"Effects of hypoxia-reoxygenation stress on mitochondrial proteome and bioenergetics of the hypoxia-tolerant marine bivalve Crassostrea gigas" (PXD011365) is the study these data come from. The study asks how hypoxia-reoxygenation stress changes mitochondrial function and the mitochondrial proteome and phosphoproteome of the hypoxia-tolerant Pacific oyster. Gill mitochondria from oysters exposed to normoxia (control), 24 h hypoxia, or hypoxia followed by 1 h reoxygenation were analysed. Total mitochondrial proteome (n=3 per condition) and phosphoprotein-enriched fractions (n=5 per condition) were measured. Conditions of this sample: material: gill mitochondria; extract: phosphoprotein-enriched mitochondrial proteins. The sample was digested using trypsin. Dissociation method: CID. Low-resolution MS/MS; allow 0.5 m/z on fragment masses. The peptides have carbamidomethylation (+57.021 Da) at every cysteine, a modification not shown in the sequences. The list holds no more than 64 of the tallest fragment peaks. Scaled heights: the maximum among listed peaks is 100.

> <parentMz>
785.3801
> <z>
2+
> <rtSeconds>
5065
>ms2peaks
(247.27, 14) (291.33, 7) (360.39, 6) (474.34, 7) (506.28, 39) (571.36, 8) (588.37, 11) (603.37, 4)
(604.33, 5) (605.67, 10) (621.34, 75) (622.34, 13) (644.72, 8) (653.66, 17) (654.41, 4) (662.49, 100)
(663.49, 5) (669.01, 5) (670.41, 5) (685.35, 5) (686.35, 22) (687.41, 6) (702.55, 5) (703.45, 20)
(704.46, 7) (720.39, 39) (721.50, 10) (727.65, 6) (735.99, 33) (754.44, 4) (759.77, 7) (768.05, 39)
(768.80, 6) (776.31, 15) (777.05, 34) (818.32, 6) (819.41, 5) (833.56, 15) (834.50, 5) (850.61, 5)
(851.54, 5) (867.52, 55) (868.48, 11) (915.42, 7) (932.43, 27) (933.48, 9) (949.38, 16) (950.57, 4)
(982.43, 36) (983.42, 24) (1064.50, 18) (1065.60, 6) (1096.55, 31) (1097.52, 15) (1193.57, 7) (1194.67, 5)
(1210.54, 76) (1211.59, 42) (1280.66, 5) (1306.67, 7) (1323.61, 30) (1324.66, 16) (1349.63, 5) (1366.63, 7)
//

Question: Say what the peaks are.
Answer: 291.33 y3 +SGK | 506.28 y5 +SQ | 621.34 y6 +D | 720.39 y7 +V | 867.52 y8 +F | 982.43 y9 +D | 1096.55 y10 +N | 1210.54 y11 +N | 605.67 y11(2+) | 1323.61 y12 +I | 662.49 y12(2+) | 735.99 y13(2+) +F | 247.27 b2 +VF | 360.39 b3 +I | 474.34 b4 +N | 588.37 b5 +N | 703.45 b6 +D | 949.38 b8 +FV | 1064.50 b9 +D | 1366.63 b12 +SQS | 603.37 y6-H2O | 604.33 y6-NH3 | 1193.57 y11-NH3 | 1306.67 y12-NH3 | 571.36 b5-NH3 | 685.35 b6-H2O | 686.35 b6-NH3 | 932.43 b8-NH3 | 1349.63 b12-NH3 | 776.31 precursor-H2O(2+) | 622.34 y6 isotope | 687.41 b6-NH3 isotope | 704.46 b6 isotope | 721.50 y7 isotope | 868.48 y8 isotope | 933.48 b8-NH3 isotope | 950.57 b8 isotope | 983.42 y9 isotope | 1065.60 b9 isotope | 1097.52 y10 isotope | 1194.67 y11-NH3 isotope | 1211.59 y11 isotope | 1324.66 y12 isotope

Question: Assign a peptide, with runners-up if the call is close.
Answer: VFINNDFVDSQSGK
Conf.: near certain, 99%